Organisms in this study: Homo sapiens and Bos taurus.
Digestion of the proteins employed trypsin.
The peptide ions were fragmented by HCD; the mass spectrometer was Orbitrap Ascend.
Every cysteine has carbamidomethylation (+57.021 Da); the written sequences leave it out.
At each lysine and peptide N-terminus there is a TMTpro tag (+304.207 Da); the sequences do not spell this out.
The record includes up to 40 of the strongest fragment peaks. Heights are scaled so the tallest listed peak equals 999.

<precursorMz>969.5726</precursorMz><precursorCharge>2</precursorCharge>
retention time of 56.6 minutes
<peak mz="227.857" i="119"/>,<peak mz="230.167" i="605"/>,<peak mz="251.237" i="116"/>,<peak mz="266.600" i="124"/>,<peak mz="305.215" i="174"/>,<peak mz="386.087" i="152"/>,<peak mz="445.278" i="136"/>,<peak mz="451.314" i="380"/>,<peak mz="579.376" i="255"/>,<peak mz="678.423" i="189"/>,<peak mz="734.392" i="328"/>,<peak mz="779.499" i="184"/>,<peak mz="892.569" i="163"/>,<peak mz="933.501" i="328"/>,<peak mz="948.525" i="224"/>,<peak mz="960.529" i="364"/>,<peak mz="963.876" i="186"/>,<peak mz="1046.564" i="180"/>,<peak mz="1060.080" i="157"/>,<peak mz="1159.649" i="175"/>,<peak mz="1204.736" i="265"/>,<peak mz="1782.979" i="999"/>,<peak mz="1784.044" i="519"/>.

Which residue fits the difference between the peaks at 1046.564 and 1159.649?
Delta = 113.085; match: leucine or isoleucine (L/I) (residue mass 113.084).

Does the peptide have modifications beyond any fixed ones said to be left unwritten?
No reportable modification.

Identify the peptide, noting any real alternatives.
{"SQVDAQLLTVQK": "very strong"}

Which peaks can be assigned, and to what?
{"y1": 451.314, "y2": 579.376, "y4": 779.499, "y5": 892.569, "y8": 1204.736, "b4": 734.392, "b6": 933.501, "b7": 1046.564, "b8": 1159.649}